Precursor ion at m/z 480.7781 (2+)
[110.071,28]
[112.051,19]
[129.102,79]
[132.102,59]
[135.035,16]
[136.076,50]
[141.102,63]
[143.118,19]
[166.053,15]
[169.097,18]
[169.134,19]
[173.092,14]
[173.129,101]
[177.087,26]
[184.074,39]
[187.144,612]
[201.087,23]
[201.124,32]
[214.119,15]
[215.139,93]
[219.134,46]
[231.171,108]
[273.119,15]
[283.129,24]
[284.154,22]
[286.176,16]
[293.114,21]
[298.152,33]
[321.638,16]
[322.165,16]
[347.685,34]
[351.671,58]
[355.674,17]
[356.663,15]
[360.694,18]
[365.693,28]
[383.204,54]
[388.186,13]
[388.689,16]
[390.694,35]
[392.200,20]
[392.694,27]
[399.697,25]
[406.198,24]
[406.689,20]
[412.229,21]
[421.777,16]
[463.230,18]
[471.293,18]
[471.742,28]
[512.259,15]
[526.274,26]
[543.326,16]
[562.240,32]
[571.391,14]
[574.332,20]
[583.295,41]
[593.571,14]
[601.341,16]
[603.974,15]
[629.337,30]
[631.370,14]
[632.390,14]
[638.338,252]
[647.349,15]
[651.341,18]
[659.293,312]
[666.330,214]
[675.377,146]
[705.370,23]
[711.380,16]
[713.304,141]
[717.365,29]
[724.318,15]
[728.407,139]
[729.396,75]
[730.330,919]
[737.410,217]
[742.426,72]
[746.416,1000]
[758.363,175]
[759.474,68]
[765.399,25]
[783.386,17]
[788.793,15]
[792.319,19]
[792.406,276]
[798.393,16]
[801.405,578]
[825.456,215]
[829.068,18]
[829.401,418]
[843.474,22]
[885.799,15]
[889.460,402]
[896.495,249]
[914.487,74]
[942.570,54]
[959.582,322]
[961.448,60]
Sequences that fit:
  TLATRAQTV | 0.99
Mods: none
Molecular formula: C40H73N13O14
Calculated monoisotopic mass: 959.5400 Da
Precursor error: +1.7 ppm
Ions assigned:
- 219.13: y2 +TV
- 574.33: y5 +RAQ
- 675.38: y6 +T
- 746.42: y7 +A
- 215.14: b2 +TL
- 286.18: b3 +A
- 543.33: b5 +TR
- 742.43: b7 +AQ
- 843.47: b8 +T
- 201.12: y2-H2O
- 728.41: y7-H2O
- 729.40: y7-NH3
- 825.46: b8-H2O
- 187.14: a2
Probable second peptide in the scan: APSRNGM[Oxidation]VL, charge 2, m/z 480.75; its peaks: y1 132.10, b2 169.10, y2 231.17, b4 412.23, b5 526.27, b6 583.30, y6 705.37, b7 730.33, y7 792.41, b8 829.40, y8 889.46

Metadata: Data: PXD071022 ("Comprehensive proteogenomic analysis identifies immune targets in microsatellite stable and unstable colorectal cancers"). Species of origin: Homo sapiens. The sample: material: primary tumor tissue (colon); clinical group: colorectal adenocarcinoma; extract: HLA class I peptides (W6/32 immunoprecipitation). Protease: none. Tandem mass spectra were obtained on Orbitrap Ascend.